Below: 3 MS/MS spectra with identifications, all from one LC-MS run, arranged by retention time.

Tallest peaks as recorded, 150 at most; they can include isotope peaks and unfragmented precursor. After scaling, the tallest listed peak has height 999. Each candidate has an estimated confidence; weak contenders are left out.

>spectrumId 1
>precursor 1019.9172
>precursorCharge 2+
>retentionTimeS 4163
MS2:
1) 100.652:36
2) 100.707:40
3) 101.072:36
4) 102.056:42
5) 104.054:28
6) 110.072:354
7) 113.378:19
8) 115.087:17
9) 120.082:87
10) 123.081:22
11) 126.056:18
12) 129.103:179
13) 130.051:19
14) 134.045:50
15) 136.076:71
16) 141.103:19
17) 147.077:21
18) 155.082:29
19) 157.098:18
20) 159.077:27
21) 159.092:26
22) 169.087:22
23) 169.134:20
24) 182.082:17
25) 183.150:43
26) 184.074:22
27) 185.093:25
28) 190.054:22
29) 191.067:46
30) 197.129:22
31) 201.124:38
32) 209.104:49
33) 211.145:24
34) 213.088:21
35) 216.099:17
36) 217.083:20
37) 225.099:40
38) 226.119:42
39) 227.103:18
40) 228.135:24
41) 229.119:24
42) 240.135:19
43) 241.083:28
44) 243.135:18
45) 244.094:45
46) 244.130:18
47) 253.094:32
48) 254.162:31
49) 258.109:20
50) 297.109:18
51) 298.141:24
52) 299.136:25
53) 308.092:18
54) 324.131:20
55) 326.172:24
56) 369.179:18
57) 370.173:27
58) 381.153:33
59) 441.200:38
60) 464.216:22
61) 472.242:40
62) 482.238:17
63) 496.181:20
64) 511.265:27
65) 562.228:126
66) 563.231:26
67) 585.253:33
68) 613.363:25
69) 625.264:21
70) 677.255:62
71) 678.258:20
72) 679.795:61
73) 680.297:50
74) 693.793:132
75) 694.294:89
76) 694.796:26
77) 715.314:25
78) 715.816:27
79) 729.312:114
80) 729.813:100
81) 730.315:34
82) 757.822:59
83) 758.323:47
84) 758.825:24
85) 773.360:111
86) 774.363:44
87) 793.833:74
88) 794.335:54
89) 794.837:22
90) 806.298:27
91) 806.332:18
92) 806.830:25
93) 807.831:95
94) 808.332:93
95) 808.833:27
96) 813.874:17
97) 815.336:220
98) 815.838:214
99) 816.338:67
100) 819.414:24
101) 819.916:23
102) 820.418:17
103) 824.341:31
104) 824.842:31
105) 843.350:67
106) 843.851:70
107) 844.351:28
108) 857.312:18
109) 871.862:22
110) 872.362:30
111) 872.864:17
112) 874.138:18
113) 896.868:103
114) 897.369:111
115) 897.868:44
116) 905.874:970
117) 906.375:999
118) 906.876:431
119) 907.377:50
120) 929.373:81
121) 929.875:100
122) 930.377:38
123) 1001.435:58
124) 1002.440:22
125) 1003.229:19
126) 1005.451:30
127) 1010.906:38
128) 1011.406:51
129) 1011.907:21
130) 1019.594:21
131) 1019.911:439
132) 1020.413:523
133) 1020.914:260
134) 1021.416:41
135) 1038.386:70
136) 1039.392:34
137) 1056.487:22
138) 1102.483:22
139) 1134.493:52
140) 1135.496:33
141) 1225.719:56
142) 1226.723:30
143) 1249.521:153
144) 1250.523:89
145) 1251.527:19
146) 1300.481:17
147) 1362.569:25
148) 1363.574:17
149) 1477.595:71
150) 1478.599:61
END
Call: [Acetyl]-ADPRQEFDTMEDHAGDY
Confidence: 99%
PTMs: acetylation on the N-terminus
Explained intensity: 65%
Ion assignments: 906.375 y15++ isotope, 905.874 y15++, 1020.413 prec++ isotope, 1019.911 prec++, 906.876 y15++ 2nd isotope, 110.072 Imm-H, 1020.914 prec++ 2nd isotope, 562.228 y5+, 897.369 y15-H2O++ isotope, 773.360 int. PRQEFD, 896.868 y15-H2O++, 929.875 b16++ isotope, 807.831 b13++, 808.332 b13++ isotope, 120.082 Imm-F, 929.373 b16++, 136.076 Imm-Y, 1477.595 b12+, 1038.386 y9+, 843.851 b14++ isotope, 843.350 b14++, 677.255 y6+, 1478.599 b12+ isotope, 1001.435 b8+, 1011.406 prec-H2O++ isotope, 907.377 y15++ 3rd isotope, 209.104 int. HA, 244.094 int. AGD, 897.868 y15-H2O++ 2nd isotope, 774.363 int. PRQEFD isotope, 102.056 Imm-E, 1021.416 prec++ 3rd isotope, 225.099 int. DH-CO, 1010.906 prec-H2O++, 930.377 b16++ 2nd isotope, 101.072 Imm-Q, 1039.392 y9+ isotope, 381.153 int. DHAG, 253.094 int. DH, 254.162 int. PR, 872.362 b15++ isotope, 844.351 b14++ 2nd isotope, 104.054 Imm-M, 808.833 b13++ 2nd isotope, 511.265 int. PRQE, 806.298 y7+, 563.231 y5+ isotope, 185.093 int. DP-CO, 1362.569 b11+, 298.141 a3+, 1102.483 b9+, 1002.440 b8+ isotope, 871.862 b15++, 1011.907 prec-H2O++ 2nd isotope, 213.088 int. DP, 258.109 int. QE, 324.131 int. DHA, 217.083 int. DT, 678.258 y6+ isotope, 297.109 y2+, 872.864 b15++ 2nd isotope, 182.082 y1+, 482.238 b4+, 1300.481 y11+, 1363.574 b11+ isotope

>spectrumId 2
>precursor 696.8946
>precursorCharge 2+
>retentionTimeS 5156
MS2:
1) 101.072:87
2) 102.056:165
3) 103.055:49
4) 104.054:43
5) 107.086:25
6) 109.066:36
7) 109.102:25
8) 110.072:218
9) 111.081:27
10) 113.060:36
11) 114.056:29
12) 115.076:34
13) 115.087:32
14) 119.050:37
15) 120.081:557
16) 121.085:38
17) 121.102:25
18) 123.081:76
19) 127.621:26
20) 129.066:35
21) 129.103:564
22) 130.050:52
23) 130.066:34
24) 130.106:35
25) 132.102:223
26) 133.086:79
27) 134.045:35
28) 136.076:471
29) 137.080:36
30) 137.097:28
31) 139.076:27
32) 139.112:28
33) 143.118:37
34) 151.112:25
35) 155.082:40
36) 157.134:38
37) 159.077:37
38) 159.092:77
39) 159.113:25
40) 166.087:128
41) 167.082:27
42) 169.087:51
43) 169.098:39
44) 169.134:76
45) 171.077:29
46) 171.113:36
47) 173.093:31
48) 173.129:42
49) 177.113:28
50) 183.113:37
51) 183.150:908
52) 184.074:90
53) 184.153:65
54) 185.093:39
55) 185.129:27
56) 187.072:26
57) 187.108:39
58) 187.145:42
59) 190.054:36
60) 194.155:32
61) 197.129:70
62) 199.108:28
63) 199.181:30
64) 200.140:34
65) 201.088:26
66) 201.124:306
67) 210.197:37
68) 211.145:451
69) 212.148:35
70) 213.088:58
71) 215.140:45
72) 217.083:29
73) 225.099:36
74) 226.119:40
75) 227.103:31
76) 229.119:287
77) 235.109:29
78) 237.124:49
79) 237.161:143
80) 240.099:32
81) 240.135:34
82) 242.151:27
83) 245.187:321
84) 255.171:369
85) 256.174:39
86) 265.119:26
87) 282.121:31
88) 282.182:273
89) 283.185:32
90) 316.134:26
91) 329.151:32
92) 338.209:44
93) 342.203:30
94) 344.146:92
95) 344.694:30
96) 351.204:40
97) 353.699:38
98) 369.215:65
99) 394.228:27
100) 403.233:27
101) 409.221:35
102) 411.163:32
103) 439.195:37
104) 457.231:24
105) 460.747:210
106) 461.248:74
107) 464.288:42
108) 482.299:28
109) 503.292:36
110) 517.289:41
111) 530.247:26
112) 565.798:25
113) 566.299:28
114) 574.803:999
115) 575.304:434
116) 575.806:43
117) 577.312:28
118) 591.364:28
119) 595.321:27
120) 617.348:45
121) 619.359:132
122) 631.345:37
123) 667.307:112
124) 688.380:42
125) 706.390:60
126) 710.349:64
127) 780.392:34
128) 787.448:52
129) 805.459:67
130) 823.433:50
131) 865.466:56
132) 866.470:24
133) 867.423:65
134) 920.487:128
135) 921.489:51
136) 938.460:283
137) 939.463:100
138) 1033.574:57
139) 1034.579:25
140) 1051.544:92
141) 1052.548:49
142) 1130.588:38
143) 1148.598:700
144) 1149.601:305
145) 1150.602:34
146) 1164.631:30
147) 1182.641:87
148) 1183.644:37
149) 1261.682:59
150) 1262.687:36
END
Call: PIASIHSVDLDLL
Confidence: 99%
PTMs: none
Explained intensity: 56%
Ion assignments: 574.803 b11++, 183.150 a2+, 1148.598 b11+, 211.145 b2+, 575.304 b11++ isotope, 245.187 y2+, 201.124 int. SI, 1149.601 b11+ isotope, 229.119 int. DL, 282.182 b3+, 132.102 y1+, 110.072 Imm-H, 460.747 b9++, 619.359 b6+, 920.487 b9+, 344.146 int. DLD, 1182.641 y11+, 461.248 b9++ isotope, 805.459 b8+, 184.153 a2+ isotope, 369.215 b4+, 706.390 b7+, 1261.682 b12+, 1033.574 b10+, 787.448 b8-H2O+, 921.489 b9+ isotope, 575.806 b11++ 2nd isotope, 173.129 int. SI-CO, 464.288 b5-H2O+, 688.380 prec-NH3++, 517.289 b10++, 351.204 b4-H2O+, 169.098 int. SV-H2O, 187.108 int. SV, 157.134 int. IA-CO, 1130.588 b11-H2O+, 353.699 b7++, 159.077 int. AS, 631.345 b12++, 183.113 int. SI-H2O, 439.195 int. HSVD, 1183.644 y11+ isotope, 1262.687 b12+ isotope, 225.099 int. HS, 409.221 int. ASIH, 212.148 b2+ isotope, 1150.602 b11+ 2nd isotope, 283.185 b3+ isotope, 1164.631 y11-H2O+, 342.203 y3-H2O+, 344.694 b7-H2O++, 591.364 a6+, 566.299 b11-H2O++ isotope, 482.299 b5+, 394.228 b8-H2O++, 185.129 int. IA, 403.233 b8++, 159.113 int. SV-CO, 1034.579 b10+ isotope, 565.798 b11-H2O++, 457.231 int. DLDL

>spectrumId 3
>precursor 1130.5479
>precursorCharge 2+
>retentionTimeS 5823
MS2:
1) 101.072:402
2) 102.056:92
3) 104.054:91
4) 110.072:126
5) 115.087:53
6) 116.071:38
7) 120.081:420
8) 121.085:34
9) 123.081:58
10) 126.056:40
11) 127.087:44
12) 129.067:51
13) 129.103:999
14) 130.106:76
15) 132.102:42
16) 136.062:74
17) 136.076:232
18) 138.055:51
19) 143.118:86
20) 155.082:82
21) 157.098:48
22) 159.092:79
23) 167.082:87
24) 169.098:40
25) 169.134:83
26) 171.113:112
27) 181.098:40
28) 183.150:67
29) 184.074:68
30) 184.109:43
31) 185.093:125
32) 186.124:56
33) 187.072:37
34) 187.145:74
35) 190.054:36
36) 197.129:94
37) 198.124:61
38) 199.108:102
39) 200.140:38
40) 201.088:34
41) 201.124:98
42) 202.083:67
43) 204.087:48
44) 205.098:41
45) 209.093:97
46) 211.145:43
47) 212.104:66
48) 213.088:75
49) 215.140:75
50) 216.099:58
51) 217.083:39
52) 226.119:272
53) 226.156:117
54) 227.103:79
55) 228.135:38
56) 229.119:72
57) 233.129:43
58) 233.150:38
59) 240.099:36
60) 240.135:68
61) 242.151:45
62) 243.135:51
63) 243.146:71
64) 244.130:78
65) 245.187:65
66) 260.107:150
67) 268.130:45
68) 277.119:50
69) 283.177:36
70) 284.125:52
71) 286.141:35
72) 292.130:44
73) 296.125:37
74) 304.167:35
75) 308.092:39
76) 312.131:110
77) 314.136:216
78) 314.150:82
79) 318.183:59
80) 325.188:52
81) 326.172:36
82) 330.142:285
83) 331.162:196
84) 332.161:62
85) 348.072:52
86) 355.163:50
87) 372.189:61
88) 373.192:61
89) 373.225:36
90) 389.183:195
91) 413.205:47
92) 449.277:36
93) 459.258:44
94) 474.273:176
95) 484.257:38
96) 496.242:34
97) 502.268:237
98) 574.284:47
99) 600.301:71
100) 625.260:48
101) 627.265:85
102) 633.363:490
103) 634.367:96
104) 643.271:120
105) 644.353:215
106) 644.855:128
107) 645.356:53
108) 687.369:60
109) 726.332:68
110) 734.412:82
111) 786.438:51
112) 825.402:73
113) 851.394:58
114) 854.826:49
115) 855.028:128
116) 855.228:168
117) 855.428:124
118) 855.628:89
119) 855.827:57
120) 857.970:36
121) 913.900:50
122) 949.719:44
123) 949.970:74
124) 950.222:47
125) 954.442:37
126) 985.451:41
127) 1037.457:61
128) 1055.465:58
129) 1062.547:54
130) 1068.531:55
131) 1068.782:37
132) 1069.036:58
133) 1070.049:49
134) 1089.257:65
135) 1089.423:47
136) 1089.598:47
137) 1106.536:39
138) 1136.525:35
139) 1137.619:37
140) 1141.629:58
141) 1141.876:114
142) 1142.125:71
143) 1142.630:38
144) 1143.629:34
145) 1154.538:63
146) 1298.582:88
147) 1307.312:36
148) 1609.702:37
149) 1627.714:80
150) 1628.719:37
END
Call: NSQPDTPTDVVEENTPSFGIL
Confidence: 90%
PTMs: none
Explained intensity: 22%
Ion assignments: 633.363 y6+, 120.081 Imm-F, 101.072 Imm-Q, 330.142 b3+, 643.271 b6+, 312.131 b3-H2O+, 634.367 y6+ isotope, 102.056 Imm-E, 734.412 y7+, 1627.714 b15+, 184.074 b2-H2O+, 202.083 b2+, 245.187 y2+, 1154.538 b11+, 1037.457 b10-H2O+, 1055.465 b10+, 625.260 b6-H2O+, 132.102 y1+, 1106.536 y10+, 1609.702 b15-H2O+, 1628.719 b15+ isotope, 449.277 y4+, 1136.525 b11-H2O+, 121.085 Imm-F isotope

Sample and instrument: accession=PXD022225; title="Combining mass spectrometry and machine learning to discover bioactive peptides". organism=Mus musculus. Heat-stabilized tissue extracted with 0.5% acetic acid or 6 M urea, 10 kDa MWCO filtration, C8 StageTips, no reduction/alkylation; nano-LC C18 160 min gradient on Q Exactive/QE HF, top6 HCD DDA. Conditions of this sample: material: brain; strain: C57BL/KS; genotype: Lepr db/+; health: lean control; time: age 15 weeks. No protease was used to prepare these peptides. Fragmentation | HCD.